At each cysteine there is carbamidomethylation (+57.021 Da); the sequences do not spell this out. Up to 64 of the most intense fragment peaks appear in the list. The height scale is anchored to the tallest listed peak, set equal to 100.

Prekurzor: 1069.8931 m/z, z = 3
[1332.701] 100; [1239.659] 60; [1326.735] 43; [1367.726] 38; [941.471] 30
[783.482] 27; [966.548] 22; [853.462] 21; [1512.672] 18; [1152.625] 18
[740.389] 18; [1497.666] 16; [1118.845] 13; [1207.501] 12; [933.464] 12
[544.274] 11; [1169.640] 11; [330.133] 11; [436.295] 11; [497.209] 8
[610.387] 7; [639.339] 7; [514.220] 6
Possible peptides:
1. TISNQPPLKFSLPSDNTQSWLLTTYLDK: 0.90
Modified residues: none
Calculated monoisotopic mass: 3206.6499 Da
Error: +2.3 ppm
Explained intensity: 73%
Backbone bonds with an ion: 9 of 27
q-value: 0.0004
Observed mass: 3206.657 Da
Order not shown by the fragments: T1-Q5, P6-L12, P13-T17, T24-K28
Fragment matches: 436.295 is internal-PPLK | 544.274 is b(5) | 639.339 is y(5) | 740.389 is y(6) | 853.462 is y(7) | 941.471 is y(16)^2 | 966.548 is y(8) | 1152.625 is y(9) | 1239.659 is y(10) | 1326.735 is b(12) | 1332.701 is y(23)^2 | 1367.726 is y(11)

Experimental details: Biological source: Arabidopsis thaliana. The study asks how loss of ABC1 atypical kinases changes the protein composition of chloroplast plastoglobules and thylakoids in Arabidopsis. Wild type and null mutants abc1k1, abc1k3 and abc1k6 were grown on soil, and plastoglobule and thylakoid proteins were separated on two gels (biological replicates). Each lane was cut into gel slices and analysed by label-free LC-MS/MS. Recorded for this sample: strain: Col-0; time: 2.5 weeks growth; medium: soil, 16 hour photoperiod. Protein cleavage by trypsin. Acquired on Q Exactive.